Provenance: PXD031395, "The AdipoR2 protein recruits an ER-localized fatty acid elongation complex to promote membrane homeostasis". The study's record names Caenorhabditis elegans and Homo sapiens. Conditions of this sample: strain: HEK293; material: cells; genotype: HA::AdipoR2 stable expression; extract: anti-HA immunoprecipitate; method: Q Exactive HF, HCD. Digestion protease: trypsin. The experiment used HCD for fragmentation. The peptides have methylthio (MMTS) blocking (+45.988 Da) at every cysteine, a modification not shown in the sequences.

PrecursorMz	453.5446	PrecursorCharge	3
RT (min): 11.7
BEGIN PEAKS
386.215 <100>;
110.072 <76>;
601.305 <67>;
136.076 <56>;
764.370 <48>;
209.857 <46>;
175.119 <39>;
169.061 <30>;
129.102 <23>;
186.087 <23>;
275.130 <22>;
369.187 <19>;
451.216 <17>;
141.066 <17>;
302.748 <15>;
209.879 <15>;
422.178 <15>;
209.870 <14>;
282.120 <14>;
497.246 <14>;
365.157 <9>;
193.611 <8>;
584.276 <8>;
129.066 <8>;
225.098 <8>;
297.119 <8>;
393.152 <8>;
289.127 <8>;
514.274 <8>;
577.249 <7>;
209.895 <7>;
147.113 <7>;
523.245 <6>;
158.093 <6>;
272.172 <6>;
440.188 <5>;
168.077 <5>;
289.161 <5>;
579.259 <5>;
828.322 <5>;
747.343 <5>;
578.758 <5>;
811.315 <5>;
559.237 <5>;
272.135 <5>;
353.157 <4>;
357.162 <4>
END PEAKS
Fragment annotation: [(175.119, "y1 +R"), (289.161, "y2 +N"), (386.215, "y3 +P"), (193.611, "y3++"), (514.274, "y4 +Q"), (601.305, "y5 +S"), (764.370, "y6 +Y"), (451.216, "y7++ +H"), (523.245, "y9++ +GS"), (186.087, "b2 +QG"), (272.135, "y2-NH3"), (369.187, "y3-NH3"), (497.246, "y4-NH3"), (584.276, "y5-NH3"), (747.343, "y6-NH3"), (578.758, "y10-NH3++"), (168.077, "b2-H2O"), (169.061, "b2-NH3"), (297.119, "b3-NH3"), (353.157, "b4-H2O"), (440.188, "b5-H2O"), (577.249, "b6-H2O"), (289.127, "b6-H2O++"), (828.322, "b8-NH3"), (158.093, "a2"), (225.098, "internal SH"), (282.120, "internal GSH"), (110.072, "immonium H"), (136.076, "immonium Y"), (579.259, "y10-NH3++ iso1")]
Sequence: QGQGSHYSQPNR (99%)
Elemental formula: C55H83N21O20 | Matched intensity: 73% | Backbone bonds with an ion: 9 of 11 | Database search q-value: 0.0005 | Protein's organism: Homo sapiens